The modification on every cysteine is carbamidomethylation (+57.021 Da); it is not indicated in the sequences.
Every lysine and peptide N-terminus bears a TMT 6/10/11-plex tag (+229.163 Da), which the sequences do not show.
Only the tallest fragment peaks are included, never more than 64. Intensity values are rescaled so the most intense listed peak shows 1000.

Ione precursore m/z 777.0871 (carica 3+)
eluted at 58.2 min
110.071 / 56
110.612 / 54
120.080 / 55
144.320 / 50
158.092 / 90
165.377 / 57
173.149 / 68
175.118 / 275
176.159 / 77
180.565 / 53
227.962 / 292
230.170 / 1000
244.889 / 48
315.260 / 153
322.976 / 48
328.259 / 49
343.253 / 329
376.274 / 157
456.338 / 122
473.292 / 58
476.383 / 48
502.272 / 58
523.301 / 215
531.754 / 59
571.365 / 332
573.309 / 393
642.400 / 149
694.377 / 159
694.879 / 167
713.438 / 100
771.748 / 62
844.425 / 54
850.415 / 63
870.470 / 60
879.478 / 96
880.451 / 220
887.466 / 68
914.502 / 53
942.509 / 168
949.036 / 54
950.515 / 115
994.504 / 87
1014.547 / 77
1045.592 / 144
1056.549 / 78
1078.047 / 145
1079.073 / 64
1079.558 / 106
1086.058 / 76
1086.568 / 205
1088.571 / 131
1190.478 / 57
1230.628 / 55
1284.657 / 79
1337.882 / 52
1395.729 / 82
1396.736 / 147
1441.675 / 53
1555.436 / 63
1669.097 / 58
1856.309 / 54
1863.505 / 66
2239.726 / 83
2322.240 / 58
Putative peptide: LLDAANDNIDKDAAQQR
ID confidence: confident
Molecular formula: C92[13C]8H167N27[15N]2O34 | Calculated mass: 2328.2439 Da | Error: -1.9 ppm | Share of listed intensity explained: 54% | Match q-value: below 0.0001 | Order not shown by the fragments: N6-D7, I9-D10, K11-D12, A14-Q16
Marked peaks:
- tag ion, 230.170
- y5, 573.309
- b3, 571.365
- b1, 343.253
- y1, 175.118
- y7^2, 523.301
- b7, 942.509
- y10^2 M+1, 694.879
- y10^2, 694.377
- a1, 315.260
- b4, 642.400
- y7, 1045.592
- b2, 456.338
- b5, 713.438
- y1-NH3, 158.092
- b10, 1284.657
- b8, 1056.549
- b12-NH3^2, 870.470
- y4, 502.272
- y13^2, 844.425
- b13^2, 914.502

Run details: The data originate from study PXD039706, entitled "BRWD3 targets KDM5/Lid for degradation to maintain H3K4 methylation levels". Sample source (organism): Drosophila melanogaster. Recorded for this sample: material: embryos; time: 18-24 h after egg laying; extract: anti-HA immunoprecipitation; mixed conditions: BRWD3-HA IP and Oregon-R control IP, 3 replicates each. The proteins had been digested by trypsin. The spectra come from Orbitrap Fusion, and fragmentation was by HCD.